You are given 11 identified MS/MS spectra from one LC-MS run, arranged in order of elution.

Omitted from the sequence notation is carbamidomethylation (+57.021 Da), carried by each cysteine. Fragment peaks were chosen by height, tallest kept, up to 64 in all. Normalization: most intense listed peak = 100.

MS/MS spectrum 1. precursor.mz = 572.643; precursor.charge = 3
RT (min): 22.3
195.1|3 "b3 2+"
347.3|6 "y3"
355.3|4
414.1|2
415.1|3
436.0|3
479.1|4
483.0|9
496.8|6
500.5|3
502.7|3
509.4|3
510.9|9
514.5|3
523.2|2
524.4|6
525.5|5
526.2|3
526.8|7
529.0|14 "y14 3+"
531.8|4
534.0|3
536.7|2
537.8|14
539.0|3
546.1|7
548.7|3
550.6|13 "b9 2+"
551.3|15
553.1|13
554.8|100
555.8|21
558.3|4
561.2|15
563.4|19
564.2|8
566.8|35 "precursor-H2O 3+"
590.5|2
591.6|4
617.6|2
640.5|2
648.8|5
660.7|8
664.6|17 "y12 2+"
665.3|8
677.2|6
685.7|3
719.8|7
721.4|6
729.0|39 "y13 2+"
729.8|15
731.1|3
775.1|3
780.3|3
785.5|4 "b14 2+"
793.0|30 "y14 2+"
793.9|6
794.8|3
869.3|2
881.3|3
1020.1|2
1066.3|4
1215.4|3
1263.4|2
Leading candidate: MKEILYGHKPGDTVK
Match probability: 99%
Other possibilities: nothing close

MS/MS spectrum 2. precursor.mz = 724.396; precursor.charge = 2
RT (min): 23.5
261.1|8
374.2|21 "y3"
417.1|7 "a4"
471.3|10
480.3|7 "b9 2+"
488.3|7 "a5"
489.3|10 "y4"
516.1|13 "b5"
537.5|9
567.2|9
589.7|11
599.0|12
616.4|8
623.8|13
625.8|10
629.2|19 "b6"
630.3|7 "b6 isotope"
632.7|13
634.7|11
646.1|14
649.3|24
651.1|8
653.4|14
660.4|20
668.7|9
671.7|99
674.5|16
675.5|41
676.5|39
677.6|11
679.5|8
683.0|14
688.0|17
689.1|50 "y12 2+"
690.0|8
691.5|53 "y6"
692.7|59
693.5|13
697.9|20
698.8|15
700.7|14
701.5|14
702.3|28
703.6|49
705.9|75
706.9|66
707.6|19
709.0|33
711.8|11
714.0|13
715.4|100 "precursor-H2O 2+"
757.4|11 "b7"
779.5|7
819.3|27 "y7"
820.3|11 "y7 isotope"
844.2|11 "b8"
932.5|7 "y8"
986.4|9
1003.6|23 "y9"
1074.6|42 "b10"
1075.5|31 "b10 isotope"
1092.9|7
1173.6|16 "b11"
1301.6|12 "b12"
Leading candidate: ALMEALKSDDVKK
Match probability: 99%
Other possibilities: nothing close

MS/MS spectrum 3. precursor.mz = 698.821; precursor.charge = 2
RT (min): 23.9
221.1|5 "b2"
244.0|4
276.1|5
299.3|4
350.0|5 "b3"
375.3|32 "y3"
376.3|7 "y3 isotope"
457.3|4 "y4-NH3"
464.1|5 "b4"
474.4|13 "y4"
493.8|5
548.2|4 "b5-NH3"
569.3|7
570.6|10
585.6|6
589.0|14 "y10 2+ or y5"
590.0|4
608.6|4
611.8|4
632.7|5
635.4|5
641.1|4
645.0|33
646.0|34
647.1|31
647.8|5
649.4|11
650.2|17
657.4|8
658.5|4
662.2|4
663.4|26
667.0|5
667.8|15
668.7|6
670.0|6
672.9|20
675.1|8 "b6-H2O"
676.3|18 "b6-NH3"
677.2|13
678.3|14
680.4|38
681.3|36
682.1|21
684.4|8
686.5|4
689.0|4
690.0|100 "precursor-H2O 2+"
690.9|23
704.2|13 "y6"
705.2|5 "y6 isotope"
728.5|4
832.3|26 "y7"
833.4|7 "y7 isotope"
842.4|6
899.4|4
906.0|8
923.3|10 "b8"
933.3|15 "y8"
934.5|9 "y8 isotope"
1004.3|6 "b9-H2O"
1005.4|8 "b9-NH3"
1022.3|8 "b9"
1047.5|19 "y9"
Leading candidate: YGENTQDDVSIR
Match probability: 99%
Other possibilities: nothing close

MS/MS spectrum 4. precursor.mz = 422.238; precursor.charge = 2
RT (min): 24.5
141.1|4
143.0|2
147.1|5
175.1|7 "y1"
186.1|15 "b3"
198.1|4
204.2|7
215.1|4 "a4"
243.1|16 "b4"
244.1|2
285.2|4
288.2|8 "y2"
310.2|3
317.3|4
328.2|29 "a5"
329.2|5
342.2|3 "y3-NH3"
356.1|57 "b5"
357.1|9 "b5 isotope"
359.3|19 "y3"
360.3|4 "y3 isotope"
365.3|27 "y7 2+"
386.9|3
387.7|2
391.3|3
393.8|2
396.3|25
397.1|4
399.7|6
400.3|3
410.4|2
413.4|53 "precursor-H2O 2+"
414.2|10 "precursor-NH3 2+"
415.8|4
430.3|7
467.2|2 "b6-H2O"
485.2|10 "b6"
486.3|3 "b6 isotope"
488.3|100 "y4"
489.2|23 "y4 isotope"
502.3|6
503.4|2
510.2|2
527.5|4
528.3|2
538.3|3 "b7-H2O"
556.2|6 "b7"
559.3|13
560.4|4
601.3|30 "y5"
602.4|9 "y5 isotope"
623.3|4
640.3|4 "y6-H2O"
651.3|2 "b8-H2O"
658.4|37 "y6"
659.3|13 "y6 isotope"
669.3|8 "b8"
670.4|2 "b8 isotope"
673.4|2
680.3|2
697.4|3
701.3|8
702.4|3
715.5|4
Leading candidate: GGAGIEALR
Match probability: 99%
Other possibilities: nothing close

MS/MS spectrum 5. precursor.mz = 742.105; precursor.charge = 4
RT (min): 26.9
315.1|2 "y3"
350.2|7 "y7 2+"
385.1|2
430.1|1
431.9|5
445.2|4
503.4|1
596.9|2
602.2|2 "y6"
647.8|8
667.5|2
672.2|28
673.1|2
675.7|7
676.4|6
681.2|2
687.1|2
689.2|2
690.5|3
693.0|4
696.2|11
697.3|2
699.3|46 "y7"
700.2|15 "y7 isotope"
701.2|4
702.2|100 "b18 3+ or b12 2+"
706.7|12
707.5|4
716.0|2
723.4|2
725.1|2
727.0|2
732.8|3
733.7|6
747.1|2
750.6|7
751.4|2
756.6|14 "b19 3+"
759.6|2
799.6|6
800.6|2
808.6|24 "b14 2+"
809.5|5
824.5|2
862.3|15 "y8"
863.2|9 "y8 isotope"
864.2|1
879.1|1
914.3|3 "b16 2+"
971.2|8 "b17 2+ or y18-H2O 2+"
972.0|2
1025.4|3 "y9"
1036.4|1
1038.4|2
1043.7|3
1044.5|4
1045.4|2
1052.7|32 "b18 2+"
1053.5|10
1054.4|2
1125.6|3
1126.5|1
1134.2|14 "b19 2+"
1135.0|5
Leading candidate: EYDRDISQGKPINVPNNYYPGDDPAK
Match probability: 90%
Other possibilities: nothing close

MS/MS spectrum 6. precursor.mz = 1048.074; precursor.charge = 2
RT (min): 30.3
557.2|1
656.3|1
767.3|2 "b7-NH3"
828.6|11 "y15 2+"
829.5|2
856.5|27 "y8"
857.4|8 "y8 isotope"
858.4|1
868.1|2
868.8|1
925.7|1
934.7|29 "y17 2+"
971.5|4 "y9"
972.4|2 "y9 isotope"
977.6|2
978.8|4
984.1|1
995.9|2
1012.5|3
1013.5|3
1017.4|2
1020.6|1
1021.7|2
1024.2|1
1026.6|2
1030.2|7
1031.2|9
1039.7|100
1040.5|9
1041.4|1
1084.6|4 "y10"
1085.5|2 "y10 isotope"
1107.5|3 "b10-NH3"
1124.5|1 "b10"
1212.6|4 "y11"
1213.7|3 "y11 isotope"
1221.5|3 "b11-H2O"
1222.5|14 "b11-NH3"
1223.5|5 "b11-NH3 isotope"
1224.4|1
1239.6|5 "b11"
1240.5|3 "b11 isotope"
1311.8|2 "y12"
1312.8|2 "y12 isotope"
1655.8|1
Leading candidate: QVPDTNEVKLDPVTGTLIR
Match probability: 90%
Other possibilities: nothing close

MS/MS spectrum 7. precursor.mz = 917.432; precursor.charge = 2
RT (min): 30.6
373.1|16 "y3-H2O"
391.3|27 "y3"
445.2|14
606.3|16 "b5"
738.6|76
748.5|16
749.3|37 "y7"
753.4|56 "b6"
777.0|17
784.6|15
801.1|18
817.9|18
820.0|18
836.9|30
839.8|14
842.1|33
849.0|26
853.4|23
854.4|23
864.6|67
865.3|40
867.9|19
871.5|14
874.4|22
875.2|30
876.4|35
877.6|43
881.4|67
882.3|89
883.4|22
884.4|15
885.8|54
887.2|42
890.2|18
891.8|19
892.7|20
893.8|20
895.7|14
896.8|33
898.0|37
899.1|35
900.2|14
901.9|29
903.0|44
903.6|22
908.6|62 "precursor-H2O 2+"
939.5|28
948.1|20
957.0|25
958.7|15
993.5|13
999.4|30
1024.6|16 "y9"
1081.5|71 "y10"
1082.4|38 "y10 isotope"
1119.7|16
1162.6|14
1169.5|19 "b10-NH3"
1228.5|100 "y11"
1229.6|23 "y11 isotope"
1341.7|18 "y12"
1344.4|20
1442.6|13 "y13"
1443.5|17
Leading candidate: IYDTLFGM[Oxidation]QTGTVEDK
Match probability: 99%
Other possibilities: nothing close

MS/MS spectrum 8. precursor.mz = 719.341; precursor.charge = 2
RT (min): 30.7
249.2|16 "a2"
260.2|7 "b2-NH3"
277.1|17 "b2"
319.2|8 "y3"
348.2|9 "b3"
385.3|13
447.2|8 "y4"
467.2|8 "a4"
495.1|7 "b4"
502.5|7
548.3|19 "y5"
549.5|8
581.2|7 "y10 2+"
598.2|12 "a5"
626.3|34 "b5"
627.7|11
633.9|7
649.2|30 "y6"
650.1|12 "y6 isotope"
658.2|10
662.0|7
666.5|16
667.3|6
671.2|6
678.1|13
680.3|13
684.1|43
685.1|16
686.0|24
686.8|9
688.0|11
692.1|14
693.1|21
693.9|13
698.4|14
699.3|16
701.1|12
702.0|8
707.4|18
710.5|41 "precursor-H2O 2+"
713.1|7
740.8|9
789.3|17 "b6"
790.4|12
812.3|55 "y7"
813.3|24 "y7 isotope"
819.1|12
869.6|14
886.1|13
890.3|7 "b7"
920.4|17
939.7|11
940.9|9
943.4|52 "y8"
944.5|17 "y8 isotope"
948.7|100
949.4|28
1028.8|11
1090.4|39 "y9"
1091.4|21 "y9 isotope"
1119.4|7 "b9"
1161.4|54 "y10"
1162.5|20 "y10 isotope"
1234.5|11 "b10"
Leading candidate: LYAFMYTTQDGK
Match probability: 99%
Other possibilities: nothing close

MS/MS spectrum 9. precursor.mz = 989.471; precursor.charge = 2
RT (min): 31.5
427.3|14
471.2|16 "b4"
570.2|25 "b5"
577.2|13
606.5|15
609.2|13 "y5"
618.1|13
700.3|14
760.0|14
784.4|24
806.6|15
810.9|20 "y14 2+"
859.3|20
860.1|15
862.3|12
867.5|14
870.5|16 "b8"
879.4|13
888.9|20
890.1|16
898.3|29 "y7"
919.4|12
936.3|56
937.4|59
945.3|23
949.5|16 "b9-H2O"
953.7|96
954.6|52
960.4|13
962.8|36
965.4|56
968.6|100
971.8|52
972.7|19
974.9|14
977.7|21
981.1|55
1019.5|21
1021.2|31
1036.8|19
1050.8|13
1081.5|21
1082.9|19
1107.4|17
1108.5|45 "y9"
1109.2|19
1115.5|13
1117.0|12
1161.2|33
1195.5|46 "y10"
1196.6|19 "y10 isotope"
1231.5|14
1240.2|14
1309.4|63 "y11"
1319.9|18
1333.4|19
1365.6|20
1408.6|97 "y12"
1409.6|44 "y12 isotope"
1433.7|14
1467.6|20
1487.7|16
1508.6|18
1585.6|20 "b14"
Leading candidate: DQNLVVNSPIECSEFAR
Match probability: 99%
Other possibilities: nothing close

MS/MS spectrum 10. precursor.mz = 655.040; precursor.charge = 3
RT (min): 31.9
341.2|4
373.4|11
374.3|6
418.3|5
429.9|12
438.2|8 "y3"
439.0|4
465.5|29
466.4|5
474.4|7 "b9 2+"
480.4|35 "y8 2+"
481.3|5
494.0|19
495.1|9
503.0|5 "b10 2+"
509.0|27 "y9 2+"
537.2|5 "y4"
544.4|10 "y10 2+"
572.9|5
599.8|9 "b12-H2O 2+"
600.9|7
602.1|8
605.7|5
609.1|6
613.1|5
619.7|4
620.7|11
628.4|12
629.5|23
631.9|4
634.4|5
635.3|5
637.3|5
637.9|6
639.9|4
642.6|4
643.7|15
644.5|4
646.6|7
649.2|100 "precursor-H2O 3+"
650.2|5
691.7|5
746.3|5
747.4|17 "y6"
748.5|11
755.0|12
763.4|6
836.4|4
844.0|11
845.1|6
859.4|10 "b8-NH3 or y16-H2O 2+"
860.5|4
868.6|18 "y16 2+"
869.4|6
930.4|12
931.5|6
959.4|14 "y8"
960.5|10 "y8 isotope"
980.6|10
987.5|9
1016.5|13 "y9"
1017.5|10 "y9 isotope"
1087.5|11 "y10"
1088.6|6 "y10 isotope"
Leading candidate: QVTLAHIIAGPDPIVYQK
Match probability: 99%
Other possibilities: nothing close

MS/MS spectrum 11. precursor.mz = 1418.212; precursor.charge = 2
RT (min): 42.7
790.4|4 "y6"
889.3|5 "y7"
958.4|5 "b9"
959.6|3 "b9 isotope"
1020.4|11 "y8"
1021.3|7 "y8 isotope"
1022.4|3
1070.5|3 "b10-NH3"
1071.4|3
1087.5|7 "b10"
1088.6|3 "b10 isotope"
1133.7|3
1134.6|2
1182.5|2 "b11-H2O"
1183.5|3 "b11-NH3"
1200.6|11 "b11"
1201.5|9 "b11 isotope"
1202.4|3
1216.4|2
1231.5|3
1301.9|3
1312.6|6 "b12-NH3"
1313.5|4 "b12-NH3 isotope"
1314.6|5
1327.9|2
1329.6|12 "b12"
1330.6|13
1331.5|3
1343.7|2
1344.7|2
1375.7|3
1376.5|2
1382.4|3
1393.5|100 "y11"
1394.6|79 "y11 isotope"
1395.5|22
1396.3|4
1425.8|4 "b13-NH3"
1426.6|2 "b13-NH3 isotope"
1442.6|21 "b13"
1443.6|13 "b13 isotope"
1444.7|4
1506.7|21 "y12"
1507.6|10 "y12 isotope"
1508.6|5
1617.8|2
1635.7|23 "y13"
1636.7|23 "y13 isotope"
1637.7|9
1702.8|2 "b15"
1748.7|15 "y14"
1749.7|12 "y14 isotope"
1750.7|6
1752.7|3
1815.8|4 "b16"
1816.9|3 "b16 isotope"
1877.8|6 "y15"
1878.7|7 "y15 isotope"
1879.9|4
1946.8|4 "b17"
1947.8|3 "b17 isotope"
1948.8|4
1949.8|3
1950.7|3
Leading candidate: VIDFAVQNAEIEIPYLMVEEELDR
Match probability: 90%
Other possibilities: nothing close

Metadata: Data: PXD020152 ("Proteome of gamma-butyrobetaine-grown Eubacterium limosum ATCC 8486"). The sample was taken from Eubacterium limosum. Sample details: strain: ATCC 8486; genome: CP019962.1; material: cells; treatment: gamma-butyrobetaine as growth substrate; dose: 50 mM; medium: defined anaerobic low salt medium. Digestion enzyme: trypsin. The experiment used Orbitrap Fusion as its mass spectrometer. Expect fragment mass errors of up to 0.5 m/z.